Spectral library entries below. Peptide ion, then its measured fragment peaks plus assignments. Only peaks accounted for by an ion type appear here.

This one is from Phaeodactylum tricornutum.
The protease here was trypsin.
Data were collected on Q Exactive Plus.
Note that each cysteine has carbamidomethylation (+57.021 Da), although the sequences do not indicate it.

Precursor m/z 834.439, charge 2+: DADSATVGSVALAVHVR
143.117	20	int(VA-CO)
158.091	5	y(1)-NH3+
159.075	16	a(2)+
169.095	6	int(SV-H2O)
171.111	13	int(VA)
173.127	16	int(TV-CO)
175.118	31	y(1)+
183.112	9	int(TV-H2O)
187.070	18	b(2)+
187.106	5	int(SV)
201.122	19	int(TV)
302.098	13	b(3)+
371.116	5	b(4)-H2O+
389.129	11	b(4)+
411.243	14	y(3)+
442.160	12	b(5)-H2O+
460.161	6	b(5)+
510.310	6	y(4)+
543.204	19	b(6)-H2O+
561.212	10	b(6)+
581.344	12	y(5)+
642.269	11	b(7)-H2O+
694.431	10	y(6)+
765.468	28	y(7)+
864.537	12	y(8)+
951.570	21	y(9)+
1008.592	100	y(10)+
1107.658	34	y(11)+
1208.714	31	y(12)+
1279.738	5	y(13)+
Certainty: 99%